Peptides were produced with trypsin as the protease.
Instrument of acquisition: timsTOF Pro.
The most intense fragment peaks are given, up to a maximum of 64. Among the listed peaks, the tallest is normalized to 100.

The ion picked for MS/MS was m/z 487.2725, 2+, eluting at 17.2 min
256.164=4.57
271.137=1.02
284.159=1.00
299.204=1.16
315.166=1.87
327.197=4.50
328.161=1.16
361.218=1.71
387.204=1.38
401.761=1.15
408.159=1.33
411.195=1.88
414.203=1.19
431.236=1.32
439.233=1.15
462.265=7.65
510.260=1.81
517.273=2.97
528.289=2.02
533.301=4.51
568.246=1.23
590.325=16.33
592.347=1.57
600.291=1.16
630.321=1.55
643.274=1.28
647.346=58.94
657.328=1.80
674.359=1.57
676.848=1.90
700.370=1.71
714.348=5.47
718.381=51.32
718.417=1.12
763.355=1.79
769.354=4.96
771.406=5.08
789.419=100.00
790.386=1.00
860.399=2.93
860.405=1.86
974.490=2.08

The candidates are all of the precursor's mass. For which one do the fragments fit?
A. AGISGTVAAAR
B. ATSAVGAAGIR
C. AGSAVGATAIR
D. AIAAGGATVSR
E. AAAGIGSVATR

It's D: AIAAGGATVSR.

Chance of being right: 0.99
What each peak is: {"b3+": 256.16, "y3+": 361.22, "y4+": 462.27, "y5+": 533.30, "y6+": 590.33, "y7-NH3+": 630.32, "y7+": 647.35, "y8-H2O+": 700.37, "y8+": 718.38, "y9-H2O+": 771.41, "y9+": 789.42}